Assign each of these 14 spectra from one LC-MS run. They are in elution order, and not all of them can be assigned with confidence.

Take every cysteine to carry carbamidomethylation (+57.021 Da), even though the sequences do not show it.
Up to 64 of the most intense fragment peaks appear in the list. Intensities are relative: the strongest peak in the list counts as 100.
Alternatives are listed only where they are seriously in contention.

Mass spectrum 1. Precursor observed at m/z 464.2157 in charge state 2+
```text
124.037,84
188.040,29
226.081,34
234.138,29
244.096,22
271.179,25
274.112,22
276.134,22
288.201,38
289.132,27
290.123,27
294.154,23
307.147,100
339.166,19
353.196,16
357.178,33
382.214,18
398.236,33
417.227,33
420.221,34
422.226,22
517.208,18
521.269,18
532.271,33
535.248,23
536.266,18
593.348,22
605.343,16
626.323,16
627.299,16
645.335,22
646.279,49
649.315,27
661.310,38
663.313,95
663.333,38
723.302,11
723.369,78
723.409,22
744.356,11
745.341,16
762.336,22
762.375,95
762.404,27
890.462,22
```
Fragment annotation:
307.147  y2+
244.096  b3+
357.178  b4+
289.132  y2-H2O+
226.081  b3-H2O+
339.166  b4-H2O+
Sequences that fit:
* DAGLYTCK, 25%
* GM(+15.99)PGFSTSK, 25%
More than one peptide fits the precursor and some of the fragments.

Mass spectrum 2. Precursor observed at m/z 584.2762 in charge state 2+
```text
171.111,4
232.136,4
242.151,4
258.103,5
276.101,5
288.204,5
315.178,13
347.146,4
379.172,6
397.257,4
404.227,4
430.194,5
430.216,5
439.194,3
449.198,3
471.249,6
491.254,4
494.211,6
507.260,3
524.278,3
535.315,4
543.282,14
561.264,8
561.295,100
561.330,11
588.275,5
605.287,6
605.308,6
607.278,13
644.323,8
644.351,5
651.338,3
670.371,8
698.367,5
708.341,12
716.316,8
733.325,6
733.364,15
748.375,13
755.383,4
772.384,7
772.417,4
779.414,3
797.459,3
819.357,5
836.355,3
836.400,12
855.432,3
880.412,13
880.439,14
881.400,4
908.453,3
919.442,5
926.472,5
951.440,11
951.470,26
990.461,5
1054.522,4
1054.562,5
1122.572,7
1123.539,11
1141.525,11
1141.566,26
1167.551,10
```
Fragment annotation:
379.172  y3+
494.211  y4+
607.278  y5+
708.341  y6+
836.400  y7+
561.264  b5+
315.178  y3-CH4SO+
819.357  y7-NH3+
990.461  y9-CH4SO+
1167.551  parent+
Sequences that fit:
* IAM(+15.99)QTLDM(+15.99)GR, 90%
Precursor error: -3.9 ppm
Protein: Short-chain specific acyl-CoA dehydrogenase, mitochondrial (Acads, Q07417)
Protein positions: 263-272
Residues the ladder does not order: I1-M3, M8-R10

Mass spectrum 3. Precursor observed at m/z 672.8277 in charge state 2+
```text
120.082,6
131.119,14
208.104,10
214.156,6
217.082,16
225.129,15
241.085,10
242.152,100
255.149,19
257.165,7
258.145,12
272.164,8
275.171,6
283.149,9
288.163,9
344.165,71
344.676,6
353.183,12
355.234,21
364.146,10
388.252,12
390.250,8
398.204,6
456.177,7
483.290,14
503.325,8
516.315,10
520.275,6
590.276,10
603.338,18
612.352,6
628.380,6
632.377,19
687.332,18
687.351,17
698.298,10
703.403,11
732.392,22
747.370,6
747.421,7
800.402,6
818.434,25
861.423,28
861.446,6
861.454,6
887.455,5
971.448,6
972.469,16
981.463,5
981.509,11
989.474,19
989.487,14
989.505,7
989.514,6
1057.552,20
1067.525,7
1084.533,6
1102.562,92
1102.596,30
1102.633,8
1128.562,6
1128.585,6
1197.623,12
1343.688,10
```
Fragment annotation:
390.250  y3+
503.325  y4+
632.377  y5+
818.434  y7+
981.509  y8+
1128.562  y9+
217.082  b2+
364.146  b3+
120.082  imm F
Sequences that fit:
* SEFYADEISKR, 90%
Precursor error: +3.8 ppm
Residues the ladder does not order: S1-E2, A5-D6, S9-R11

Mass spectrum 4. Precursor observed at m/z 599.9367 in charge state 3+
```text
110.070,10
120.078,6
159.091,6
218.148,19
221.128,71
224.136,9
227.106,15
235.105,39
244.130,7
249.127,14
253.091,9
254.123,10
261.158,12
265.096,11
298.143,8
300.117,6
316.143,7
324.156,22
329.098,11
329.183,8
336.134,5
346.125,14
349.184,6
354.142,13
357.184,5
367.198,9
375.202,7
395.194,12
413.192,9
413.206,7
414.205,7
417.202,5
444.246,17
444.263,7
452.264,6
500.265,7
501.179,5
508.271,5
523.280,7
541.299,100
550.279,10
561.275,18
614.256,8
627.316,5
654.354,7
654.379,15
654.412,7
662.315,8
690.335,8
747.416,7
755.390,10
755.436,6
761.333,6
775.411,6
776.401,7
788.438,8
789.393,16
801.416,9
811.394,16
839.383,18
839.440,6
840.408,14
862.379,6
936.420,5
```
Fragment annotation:
261.158  y2+
375.202  y3+
561.275  y4+
789.393  y6+
395.194  y6++
936.420  y7+
249.127  b2+
862.379  b7+
244.130  y2-NH3+
221.128  a2+
336.134  internal TDH-H2O
354.142  internal TDH
501.179  internal TDHM(+15.99)
110.070  imm H
120.078  imm F
159.091  imm W
Sequences that fit:
* TFTDHM(+15.99)LM(+15.99)VEWNNK, 90%
Precursor error: +1.2 ppm
Residues the ladder does not order: T1-F2, T3-L7, V9-E10, N13-K14

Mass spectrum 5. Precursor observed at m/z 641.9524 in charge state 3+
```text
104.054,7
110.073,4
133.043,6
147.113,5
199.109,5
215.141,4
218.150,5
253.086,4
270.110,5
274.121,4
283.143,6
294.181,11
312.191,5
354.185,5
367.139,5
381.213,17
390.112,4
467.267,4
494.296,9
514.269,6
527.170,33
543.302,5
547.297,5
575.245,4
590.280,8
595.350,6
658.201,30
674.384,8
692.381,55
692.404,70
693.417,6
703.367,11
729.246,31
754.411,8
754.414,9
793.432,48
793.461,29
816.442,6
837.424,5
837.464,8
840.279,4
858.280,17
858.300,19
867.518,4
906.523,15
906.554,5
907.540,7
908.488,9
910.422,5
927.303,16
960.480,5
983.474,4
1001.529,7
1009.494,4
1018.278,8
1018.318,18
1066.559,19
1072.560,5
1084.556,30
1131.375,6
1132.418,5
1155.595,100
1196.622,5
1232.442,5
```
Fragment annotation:
147.113  y1+
218.150  y2+
381.213  y3+
494.296  y4+
595.350  y5+
692.404  y6+
793.432  y7+
906.523  y8+
1066.559  y9+
674.384  y6-H2O+
840.279  b7-NH3+
294.181  internal LTP-H2O
312.191  internal LTP
104.054  imm M
110.073  imm H
133.043  imm C(cam)
Sequences that fit:
* HNNCMAECLTPTIYAK via the M+1 peak, 90%
Residues the ladder does not order: H1-E7

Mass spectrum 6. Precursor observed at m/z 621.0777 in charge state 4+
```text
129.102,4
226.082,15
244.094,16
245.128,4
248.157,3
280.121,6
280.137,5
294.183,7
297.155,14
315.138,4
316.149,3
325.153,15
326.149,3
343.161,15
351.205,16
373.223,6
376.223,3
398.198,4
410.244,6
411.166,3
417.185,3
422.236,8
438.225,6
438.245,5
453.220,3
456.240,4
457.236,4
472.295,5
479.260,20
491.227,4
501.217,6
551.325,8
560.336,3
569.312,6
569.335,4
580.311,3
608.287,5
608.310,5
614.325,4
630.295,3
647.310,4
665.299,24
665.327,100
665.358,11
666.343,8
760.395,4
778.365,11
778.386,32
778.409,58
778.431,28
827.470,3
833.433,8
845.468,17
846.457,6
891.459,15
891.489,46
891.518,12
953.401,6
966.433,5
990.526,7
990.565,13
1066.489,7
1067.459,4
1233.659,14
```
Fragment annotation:
248.157  y2+
845.468  y8+
953.401  b9+
1066.489  b10+
129.102  y1-H2O+
827.470  y8-H2O+
760.395  b14-H2O++
Sequences that fit:
* AQDEGHLSDIVPFKVPGKDTVTK, 60%

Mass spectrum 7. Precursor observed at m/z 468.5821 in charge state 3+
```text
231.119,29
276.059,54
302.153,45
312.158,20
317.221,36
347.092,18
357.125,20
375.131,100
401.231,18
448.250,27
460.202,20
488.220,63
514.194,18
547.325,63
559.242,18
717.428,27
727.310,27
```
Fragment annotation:
317.221  y3+
448.250  y4+
547.325  y5+
717.428  y7+
375.131  b3+
488.220  b4+
357.125  b3-H2O+
727.310  b7-NH3+
302.153  internal VMA
Sequences that fit:
* CDVIAQGIVMAVK, 99%
Precursor error: -4.8 ppm
Protein: Succinate--CoA ligase [ADP-forming] subunit beta, mitochondrial (Sucla2, Q9Z2I9)
Protein positions: 384-396
Residues the ladder does not order: C1-V3, A5-Q6, G7-I8, A11-K13

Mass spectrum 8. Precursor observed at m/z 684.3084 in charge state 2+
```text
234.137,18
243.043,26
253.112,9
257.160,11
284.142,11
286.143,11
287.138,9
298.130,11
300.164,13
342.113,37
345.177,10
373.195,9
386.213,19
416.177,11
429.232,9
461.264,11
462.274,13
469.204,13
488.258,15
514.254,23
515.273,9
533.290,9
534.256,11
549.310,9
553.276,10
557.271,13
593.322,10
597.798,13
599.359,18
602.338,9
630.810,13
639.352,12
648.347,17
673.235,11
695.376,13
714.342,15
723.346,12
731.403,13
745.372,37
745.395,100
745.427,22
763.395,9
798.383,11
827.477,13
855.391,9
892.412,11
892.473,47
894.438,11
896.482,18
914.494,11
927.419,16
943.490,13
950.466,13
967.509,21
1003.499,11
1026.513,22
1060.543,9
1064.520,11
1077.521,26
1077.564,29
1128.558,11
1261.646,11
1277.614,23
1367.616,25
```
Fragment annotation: -
Sequences that fit: unknown

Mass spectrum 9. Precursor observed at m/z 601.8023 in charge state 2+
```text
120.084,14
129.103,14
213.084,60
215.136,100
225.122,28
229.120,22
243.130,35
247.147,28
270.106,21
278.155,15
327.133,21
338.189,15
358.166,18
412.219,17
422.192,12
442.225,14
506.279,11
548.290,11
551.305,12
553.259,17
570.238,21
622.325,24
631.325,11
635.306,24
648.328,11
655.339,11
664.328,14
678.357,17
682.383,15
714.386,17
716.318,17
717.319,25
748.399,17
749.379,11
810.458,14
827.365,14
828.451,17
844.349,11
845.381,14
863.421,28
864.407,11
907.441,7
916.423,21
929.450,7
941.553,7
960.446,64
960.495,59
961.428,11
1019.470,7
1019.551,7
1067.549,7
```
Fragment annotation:
278.155  y2+
635.306  y5+
748.399  y6+
863.421  y7+
243.130  b2+
129.103  y1-H2O+
225.122  b2-H2O+
907.441  b8-H2O+
215.136  a2+
Sequences that fit:
* ELPDLEDLMK, 85%
Precursor error: +0.0 ppm
Protein: Glyoxalase domain-containing protein 4 (Glod4, Q9CPV4)
Protein positions: 210-219
Residues the ladder does not order: E1-L2, E6-L8, M9-K10

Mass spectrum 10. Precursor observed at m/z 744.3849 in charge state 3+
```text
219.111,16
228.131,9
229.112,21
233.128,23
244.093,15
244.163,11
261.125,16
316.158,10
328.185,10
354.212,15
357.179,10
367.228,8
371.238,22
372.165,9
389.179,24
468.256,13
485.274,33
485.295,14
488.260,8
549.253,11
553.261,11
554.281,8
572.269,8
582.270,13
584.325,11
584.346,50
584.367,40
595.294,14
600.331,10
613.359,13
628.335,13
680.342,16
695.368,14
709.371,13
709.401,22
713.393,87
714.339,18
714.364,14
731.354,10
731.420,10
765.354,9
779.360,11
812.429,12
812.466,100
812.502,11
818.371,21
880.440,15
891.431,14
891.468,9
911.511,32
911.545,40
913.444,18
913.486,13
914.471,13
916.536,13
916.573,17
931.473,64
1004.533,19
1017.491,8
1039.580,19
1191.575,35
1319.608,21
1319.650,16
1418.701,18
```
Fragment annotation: -
Sequences that fit: none found

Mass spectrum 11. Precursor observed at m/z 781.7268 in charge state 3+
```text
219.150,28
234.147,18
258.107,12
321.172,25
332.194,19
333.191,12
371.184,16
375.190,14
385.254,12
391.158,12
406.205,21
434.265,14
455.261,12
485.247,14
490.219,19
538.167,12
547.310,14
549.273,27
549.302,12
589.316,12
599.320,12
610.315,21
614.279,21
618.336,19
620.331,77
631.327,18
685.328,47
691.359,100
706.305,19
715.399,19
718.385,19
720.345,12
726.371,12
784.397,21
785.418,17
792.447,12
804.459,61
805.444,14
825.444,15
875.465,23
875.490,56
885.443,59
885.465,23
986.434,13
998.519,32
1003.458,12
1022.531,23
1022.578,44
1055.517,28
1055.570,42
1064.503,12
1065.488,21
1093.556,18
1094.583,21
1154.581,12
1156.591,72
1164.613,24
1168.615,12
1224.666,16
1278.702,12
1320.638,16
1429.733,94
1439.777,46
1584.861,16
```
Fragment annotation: -
Sequences that fit: none found

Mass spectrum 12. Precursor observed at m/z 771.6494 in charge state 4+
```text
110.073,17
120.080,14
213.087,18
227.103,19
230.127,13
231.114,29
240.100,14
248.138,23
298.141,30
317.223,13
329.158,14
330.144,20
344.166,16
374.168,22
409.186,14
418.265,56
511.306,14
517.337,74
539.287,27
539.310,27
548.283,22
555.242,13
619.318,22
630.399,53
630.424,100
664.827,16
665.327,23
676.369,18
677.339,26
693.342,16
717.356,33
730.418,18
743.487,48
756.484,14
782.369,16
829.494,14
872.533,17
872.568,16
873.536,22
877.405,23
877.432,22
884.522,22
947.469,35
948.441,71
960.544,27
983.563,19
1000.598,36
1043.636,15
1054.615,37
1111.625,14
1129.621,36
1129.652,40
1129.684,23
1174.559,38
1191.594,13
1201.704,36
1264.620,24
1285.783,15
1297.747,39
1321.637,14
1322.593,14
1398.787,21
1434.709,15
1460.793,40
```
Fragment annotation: -
Sequences that fit: unidentified

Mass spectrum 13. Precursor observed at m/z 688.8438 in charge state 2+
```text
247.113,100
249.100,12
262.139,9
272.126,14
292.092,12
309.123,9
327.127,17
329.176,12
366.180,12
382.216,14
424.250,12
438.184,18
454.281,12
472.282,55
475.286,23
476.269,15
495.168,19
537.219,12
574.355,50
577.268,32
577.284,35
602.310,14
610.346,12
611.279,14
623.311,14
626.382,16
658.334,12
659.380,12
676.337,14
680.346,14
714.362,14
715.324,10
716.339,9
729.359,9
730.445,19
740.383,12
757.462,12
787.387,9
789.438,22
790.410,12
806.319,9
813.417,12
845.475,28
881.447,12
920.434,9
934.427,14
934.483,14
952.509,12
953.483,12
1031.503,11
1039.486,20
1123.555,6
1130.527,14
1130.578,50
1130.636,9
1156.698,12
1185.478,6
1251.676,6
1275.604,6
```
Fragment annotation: -
Sequences that fit: no peptide assigned

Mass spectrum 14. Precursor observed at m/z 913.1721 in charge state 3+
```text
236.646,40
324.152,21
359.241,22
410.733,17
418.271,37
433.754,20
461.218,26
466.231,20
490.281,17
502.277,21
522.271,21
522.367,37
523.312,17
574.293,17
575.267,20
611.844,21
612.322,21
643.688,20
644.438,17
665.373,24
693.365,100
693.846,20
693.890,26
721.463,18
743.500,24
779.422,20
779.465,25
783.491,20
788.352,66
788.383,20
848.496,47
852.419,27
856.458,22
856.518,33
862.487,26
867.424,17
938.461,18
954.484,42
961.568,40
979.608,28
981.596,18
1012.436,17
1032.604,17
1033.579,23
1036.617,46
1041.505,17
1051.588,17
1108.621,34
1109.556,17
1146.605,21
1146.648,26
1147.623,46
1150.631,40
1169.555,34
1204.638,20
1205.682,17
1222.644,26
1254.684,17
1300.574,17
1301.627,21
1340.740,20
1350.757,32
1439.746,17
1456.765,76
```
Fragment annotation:
418.271  y4+
644.438  y6+
743.500  y7+
1032.604  y10+
1146.648  y11+
522.367  b5+
721.463  b7+
1222.644  b12+
1350.757  b13+
1204.638  b12-H2O+
Sequences that fit:
* VPILVAQEGDSLQQLNDSSVIISALK, 90%
Precursor error: +1.3 ppm
Protein: Prostaglandin E synthase 2 (Ptges2, Q8BWM0)
Protein positions: 147-172
Residues the ladder does not order: V1-V5, A6-Q7, E8-L12, Q14-L15, D17-S19, S23-K26

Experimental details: The sample under study is from Mus musculus. The study asks whether trimethylamine N-oxide (TMAO), elevated when brown adipose tissue fails in heart failure, impairs cardiac mitochondria. Cardiac mitochondrial fractions from wild-type mice infused with TMAO or PBS were separated by SDS-PAGE; each lane was cut into 7 gel sections and each section digested and injected in duplicate. Sample conditions: run type: fraction series; material: cardiac mitochondria; extract: SDS-PAGE in-gel tryptic digest. enzyme=trypsin. The data come from TripleTOF 5600.